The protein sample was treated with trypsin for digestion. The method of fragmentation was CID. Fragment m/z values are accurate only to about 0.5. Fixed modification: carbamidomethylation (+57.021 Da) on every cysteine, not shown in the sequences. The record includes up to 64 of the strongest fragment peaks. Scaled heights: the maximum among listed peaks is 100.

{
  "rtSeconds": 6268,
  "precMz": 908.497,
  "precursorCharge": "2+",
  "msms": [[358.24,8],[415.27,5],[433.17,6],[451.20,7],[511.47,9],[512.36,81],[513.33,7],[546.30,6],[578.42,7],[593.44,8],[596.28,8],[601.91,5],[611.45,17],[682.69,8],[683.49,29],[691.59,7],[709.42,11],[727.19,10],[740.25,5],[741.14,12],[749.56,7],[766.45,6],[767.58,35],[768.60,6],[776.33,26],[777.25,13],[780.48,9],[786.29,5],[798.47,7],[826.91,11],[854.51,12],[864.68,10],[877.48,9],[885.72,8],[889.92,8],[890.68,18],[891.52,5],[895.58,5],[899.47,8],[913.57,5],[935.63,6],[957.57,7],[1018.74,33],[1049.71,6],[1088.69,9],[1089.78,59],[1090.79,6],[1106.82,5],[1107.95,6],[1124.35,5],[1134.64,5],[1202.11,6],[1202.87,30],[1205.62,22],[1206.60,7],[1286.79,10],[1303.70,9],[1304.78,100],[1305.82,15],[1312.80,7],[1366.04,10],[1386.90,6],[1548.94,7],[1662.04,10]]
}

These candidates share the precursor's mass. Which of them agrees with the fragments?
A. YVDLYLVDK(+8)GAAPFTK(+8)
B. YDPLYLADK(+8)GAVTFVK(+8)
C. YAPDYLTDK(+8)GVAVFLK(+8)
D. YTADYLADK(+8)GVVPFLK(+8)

Candidate D.

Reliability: firm
Fragment assignments:
- 415.27: y3+ +FLK(+8)
- 512.36: y4+ +P
- 611.45: y5+ +V
- 767.58: y7+ +GV
- 1018.74: y9+ +DK(+8)
- 1089.78: y10+ +A
- 1202.87: y11+ +L
- 601.91: y11++
- 1366.04: y12+ +Y
- 683.49: y12++
- 741.14: y13++ +D
- 451.20: b4+
- 798.47: b7+ +YLA
- 913.57: b8+ +D
- 1049.71: b9+ +K(+8)
- 1106.82: b10+ +G
- 1205.62: b11+ +V
- 1304.78: b12+ +V
- 1548.94: b14+ +PF
- 1662.04: b15+ +L
- 749.56: y7-H2O+
- 885.72: y8-H2O+
- 433.17: b4-H2O+
- 596.28: b5-H2O+
- 709.42: b6-H2O+
- 780.48: b7-H2O+
- 895.58: b8-H2O+
- 1088.69: b10-H2O+
- 1286.79: b12-H2O+
- 513.33: y4+ M+1
- 768.60: y7+ M+1
- 1090.79: y10+ M+1
- 1206.60: b11+ M+1
- 1305.82: b12+ M+1